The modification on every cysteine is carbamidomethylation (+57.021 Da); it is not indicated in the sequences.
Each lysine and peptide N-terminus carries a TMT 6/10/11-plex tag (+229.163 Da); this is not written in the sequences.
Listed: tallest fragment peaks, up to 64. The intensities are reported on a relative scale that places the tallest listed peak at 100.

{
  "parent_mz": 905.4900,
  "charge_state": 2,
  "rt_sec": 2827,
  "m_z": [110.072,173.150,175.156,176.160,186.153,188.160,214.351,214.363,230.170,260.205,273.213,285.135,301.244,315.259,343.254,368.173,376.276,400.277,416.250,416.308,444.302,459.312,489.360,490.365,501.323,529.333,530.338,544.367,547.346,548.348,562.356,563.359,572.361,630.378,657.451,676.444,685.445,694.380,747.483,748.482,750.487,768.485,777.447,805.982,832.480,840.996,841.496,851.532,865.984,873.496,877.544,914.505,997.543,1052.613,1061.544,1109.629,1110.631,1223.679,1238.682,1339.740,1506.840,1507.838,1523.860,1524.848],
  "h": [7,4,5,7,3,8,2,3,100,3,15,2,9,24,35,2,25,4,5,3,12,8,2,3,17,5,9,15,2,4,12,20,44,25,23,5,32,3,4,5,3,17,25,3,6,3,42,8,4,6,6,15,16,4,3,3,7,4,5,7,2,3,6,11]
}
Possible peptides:
- LTGAIM(ox)HFGNM(ox)K	likely, 80%
- LTGAIM(ox)HYGNMK	long shot, 5%
The evidence is split between these peptides.
Precursor neutral mass: 1808.965 Da
Fragment annotation for the first candidate:
376.276	y1
694.380	y4
343.254	b1
444.302	b2
501.323	b3
572.361	b4
685.445	b5
832.480	b6
459.312	y2-64
630.378	y4-64
777.447	y5-64
914.505	y6-64
1061.544	y7-64
768.485	b6-64
1052.613	b8-64
1109.629	b9-64
1223.679	b10-64
315.259	a1
416.308	a2
544.367	a4
657.451	a5
873.496	precursor-64(2+)
110.072	imm(H)
230.170	intact tag

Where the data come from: The analysed material came from Mus musculus. Conditions of this sample: material: skeletal muscle. enzyme=trypsin. Acquisition was done on Q Exactive HF.